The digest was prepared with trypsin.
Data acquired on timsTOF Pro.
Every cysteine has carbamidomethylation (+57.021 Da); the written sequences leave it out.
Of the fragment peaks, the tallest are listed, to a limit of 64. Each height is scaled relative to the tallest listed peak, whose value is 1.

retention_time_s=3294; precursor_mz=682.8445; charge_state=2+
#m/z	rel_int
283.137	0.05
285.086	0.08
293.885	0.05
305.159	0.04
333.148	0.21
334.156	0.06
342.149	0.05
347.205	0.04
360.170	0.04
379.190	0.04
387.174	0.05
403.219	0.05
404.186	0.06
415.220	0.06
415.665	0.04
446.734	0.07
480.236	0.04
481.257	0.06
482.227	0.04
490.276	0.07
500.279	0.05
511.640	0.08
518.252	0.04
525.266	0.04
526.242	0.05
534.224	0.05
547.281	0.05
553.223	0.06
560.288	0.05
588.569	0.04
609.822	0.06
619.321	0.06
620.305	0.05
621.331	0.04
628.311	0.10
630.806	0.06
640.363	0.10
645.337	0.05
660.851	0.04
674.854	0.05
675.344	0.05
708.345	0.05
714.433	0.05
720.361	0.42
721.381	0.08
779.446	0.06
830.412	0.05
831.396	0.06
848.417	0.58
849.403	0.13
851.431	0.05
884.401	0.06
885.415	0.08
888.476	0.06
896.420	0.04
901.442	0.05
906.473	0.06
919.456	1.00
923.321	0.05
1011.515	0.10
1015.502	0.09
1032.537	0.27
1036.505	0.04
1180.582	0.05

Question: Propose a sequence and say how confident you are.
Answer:
1. ANFLAQTEALMR - almost certain, 99%

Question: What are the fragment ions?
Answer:
a3 305.16
b3 333.15
y4 490.28
y5 619.32
b6-NH3 628.31
b6 645.34
y6 720.36
y7-H2O 830.41
y7-NH3 831.40
y7 848.42
y8-H2O 901.44
y8 919.46
y9-NH3 1015.50
y9 1032.54

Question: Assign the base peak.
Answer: m/z 919.456 is y8: the last 8 residues (AQTEALMR), charge 1+.

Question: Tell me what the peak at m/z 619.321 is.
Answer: m/z 619.321: y5, the last 5 residues (EALMR), charge 1+.

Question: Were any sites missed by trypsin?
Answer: Zero missed sites.

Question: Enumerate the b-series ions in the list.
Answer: b3 and b6.